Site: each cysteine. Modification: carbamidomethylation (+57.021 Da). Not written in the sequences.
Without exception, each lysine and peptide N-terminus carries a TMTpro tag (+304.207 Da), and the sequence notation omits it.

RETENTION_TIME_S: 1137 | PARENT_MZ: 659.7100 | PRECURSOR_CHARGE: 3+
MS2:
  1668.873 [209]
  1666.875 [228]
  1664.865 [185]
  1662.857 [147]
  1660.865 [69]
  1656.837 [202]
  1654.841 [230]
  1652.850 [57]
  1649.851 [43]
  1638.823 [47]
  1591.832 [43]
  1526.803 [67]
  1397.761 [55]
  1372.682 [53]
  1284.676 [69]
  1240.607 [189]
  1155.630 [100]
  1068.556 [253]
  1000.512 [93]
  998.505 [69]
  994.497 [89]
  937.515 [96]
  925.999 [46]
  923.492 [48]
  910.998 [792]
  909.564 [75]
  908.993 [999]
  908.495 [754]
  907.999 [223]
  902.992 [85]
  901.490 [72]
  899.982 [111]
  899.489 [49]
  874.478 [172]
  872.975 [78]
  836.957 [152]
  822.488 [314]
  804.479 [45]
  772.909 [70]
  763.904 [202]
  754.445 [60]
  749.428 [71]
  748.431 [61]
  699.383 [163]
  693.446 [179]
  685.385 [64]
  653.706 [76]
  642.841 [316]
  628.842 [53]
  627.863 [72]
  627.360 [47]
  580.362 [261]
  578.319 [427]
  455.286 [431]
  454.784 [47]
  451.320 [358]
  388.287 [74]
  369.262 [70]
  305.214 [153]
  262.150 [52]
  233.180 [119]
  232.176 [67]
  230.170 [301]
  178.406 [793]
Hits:
#1 KGDMDELEK (0.99)
Formula: C67[13C]21H148N14[15N]6O27S | Monoisotopic mass: 1976.1070 Da | Mass error: +0.6 ppm | Share of listed intensity explained: 35% | Cleavages seen: 7 of 8 | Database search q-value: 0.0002 | Species: Homo sapiens | Measured neutral mass: 1976.108 Da
Ions assigned: 451.320 = y1, 580.362 = y2, 693.446 = y3, 822.488 = y4, 937.515 = y5, 1068.556 = y6, 1240.607 = y8, 369.262 = b1^2+, 909.564 = b3, 455.286 = b3^2+, 1155.630 = b5, 578.319 = b5^2+, 1284.676 = b6, 642.841 = b6^2+, 1397.761 = b7, 699.383 = b7^2+, 1526.803 = b8, 763.904 = b8^2+, 804.479 = y4-H2O, 653.706 = parent-H2O^3+, 305.214 = whole tag

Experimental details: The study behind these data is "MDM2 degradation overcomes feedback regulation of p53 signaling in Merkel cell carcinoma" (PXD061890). This sample is of Homo sapiens origin. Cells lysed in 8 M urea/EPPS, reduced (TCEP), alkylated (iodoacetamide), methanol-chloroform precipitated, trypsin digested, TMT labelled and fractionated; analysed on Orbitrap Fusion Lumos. The proteins had been digested by trypsin. Instrument = Orbitrap Fusion Lumos; fragmentation = HCD.